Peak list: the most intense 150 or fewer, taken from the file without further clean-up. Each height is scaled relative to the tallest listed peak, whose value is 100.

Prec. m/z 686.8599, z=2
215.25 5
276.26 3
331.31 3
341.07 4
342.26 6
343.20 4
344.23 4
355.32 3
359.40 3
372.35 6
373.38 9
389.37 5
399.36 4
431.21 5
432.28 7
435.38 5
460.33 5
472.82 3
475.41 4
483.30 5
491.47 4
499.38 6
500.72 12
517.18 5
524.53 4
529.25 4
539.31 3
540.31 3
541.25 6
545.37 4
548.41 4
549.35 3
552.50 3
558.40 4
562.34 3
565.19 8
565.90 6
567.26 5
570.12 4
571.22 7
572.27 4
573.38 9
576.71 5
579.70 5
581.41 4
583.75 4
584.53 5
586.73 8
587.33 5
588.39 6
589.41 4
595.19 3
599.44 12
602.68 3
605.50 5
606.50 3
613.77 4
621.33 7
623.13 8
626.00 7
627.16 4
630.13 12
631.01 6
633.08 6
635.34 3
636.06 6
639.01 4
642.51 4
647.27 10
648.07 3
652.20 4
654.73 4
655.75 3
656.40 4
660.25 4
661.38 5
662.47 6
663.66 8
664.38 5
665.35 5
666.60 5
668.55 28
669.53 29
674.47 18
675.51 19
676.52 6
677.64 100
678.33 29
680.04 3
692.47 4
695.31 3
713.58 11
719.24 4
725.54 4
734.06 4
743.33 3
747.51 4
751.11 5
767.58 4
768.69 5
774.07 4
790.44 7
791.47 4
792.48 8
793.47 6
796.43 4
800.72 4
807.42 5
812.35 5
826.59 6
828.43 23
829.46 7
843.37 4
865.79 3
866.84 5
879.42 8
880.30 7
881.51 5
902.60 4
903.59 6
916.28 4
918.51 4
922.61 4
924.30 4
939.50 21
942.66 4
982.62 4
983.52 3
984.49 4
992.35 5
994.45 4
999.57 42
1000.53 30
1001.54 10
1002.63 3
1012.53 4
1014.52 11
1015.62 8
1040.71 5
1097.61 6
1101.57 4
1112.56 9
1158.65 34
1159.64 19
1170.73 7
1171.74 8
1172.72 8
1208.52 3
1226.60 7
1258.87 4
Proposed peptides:
- ITGSWDNPIIEK, probability 99%
PTMs: none | Molecular formula: C62H97N15O20 | Monoisotopic mass: 1371.7034 Da | Error: +1.3 ppm | Share of listed intensity explained: 24% | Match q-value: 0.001
Peak assignments: 677.64 (prec-H2O^2) | 1158.65 (y10) | 828.43 (y7) | 1159.64 (y10 13C) | 599.44 (y5) | 713.58 (y6) | 1014.52 (y8) | 1015.62 (y8 13C) | 829.46 (y7 13C) | 1226.60 (b11) | 1097.61 (b10) | 389.37 (y3) | 215.25 (b2) | 984.49 (b9) | 1101.57 (y9) | 545.37 (b5) | 276.26 (y2)

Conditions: Species listed for the study: Bathymodiolus thermophilus and Bathymodiolus azoricus. Experimental condition: material: gill tissue. The enzyme used for digestion was trypsin. Fragment tolerance: 0.5 m/z.